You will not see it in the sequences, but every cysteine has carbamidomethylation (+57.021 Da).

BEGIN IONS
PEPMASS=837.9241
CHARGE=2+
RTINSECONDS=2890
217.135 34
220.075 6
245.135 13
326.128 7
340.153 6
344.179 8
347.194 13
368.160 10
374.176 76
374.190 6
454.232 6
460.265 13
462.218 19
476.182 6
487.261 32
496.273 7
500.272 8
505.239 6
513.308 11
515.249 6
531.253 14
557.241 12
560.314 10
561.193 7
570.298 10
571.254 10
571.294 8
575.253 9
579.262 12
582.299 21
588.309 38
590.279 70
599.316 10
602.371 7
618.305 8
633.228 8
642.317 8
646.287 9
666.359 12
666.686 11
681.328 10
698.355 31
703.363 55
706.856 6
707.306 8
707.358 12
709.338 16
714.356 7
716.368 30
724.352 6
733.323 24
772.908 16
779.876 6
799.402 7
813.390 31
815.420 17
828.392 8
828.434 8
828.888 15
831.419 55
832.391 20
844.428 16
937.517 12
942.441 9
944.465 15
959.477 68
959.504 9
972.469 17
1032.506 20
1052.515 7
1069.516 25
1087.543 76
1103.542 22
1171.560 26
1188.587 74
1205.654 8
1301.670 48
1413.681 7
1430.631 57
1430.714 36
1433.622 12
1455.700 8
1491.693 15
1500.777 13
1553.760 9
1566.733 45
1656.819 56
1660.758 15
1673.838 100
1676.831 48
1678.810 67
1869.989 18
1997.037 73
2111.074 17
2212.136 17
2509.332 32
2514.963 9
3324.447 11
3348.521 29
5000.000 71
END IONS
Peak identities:
- y3, 347.194
- y4, 462.218
- y5, 590.279
- y6, 703.363
- y7, 831.419
- y8, 959.477
- y9, 1087.543
- y10, 1188.587
- y11, 1301.670
- y12, 1430.714
- b2, 245.135
- b3, 374.176
- b4, 487.261
- b5, 588.309
- b6, 716.368
- b7, 844.428
- b8, 972.469
- y8-17, 942.441
- y9-18, 1069.516
- y10-17, 1171.560
- y12-17, 1413.681
- y12-18^2+, 706.856
- y12-17^2+, 707.358
- b5-18, 570.298
- b6-18, 698.355
- a2, 217.135
- a5, 560.314
Shortlist: {"MLEITQQQIQDAEK": 0.50, "MLELTQQQIQDAEK": 0.50}
The I/L forms fit the peaks equally well.

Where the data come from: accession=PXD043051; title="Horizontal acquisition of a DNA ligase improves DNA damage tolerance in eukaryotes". Taxon: Adineta vaga. Sample details: material: whole animal soluble protein extract. The digest was prepared with trypsin. Tandem mass spectra were obtained on timsTOF Pro.